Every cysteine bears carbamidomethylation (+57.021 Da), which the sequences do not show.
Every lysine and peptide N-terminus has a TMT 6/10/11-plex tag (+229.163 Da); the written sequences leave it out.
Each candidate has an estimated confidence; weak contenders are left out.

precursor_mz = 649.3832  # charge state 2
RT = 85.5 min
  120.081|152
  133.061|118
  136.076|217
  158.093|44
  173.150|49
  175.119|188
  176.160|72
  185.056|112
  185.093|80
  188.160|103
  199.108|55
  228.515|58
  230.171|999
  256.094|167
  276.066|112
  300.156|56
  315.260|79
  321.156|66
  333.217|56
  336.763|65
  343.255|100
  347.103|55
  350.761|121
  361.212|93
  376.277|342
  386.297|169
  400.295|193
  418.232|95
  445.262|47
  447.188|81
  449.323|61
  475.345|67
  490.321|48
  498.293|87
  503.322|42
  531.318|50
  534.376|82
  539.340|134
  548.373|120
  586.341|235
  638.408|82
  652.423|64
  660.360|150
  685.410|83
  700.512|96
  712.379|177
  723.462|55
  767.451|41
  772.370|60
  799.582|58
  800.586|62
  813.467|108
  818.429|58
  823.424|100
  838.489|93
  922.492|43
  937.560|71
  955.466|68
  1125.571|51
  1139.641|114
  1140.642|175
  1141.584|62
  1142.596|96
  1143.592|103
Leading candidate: MGLEYVK
Match confidence: 0.99
Precursor error: +0.1 ppm | Intensity explained: 35% | Bonds covered: 6 of 6 | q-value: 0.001 | Residues the ladder does not order: none
Ion assignments: Imm-Y at 136.08 | tag ion at 230.17 | GLE internal at 300.16 | a(1) at 333.22 | b(1) at 361.21 | y(1) at 376.28 | b(2) at 418.23 | y(2) at 475.35 | a(3) at 503.32 | b(3) at 531.32 | y(3) at 638.41 | b(4) at 660.36 | y(4) at 767.45 | b(5) at 823.42 | b(6) at 922.49 | y(6) at 937.56

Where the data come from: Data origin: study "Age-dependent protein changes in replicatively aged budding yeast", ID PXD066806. Origin (species): Saccharomyces cerevisiae. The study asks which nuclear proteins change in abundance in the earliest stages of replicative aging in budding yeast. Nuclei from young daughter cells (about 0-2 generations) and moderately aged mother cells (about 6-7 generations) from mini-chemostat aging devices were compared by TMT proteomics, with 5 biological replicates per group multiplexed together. Enzyme used for proteolysis: trypsin. The experiment used Q Exactive as its mass spectrometer.